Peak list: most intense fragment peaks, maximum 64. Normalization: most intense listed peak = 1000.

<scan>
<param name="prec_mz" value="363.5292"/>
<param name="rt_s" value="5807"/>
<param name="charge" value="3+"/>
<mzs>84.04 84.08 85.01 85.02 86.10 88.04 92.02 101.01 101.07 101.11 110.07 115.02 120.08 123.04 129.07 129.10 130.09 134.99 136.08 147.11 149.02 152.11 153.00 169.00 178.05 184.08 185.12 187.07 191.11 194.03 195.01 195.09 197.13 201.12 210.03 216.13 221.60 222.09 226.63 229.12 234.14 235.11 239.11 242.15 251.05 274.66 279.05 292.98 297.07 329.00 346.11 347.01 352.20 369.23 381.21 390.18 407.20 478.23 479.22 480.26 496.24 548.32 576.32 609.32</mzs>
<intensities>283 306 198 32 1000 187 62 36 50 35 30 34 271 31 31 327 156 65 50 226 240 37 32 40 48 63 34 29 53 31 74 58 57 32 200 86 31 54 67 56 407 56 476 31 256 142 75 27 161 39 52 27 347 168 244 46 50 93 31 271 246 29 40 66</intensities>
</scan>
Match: THIQLDFSK (prob. 0.99)
Modified residues: none; Precursor mass error: -0.4 ppm; Matched intensity: 67%; Bonds covered: 7 of 8; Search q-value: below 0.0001; From protein: Glucose-6-phosphate isomerase (pgi, P64194); Location: 2-10; Species: Staphylococcus aureus; Precursor neutral mass: 1087.566 Da
Explained peaks: 147.11 [y1], 234.14 [y2], 381.21 [y3], 191.11 [y3^2], 496.24 [y4], 609.32 [y5], 239.11 [b2], 352.20 [b3], 480.26 [b4], 129.10 [y1-H2O], 130.09 [y1-NH3], 216.13 [y2-H2O], 478.23 [y4-H2O], 479.22 [y4-NH3], 576.32 [b5-NH3], 201.12 [internal-LD-CO], 229.12 [internal-LD], 235.11 [internal-FS], 242.15 [internal-IQ], 84.04 [imm Q-NH3], 84.08 [imm K-NH3], 86.10 [imm L/I], 88.04 [imm D], 101.07 [imm Q], 101.11 [imm K], 110.07 [imm H], 120.08 [imm F]

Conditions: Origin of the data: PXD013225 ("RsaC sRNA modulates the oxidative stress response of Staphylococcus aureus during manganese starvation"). This one is from Staphylococcus aureus. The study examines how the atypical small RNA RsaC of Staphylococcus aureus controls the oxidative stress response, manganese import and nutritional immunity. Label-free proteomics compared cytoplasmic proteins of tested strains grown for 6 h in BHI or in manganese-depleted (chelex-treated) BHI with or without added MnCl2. Conditions of this sample: material: cytoplasmic proteins; method: label-free nanoLC-MS/MS. Digest: trypsin.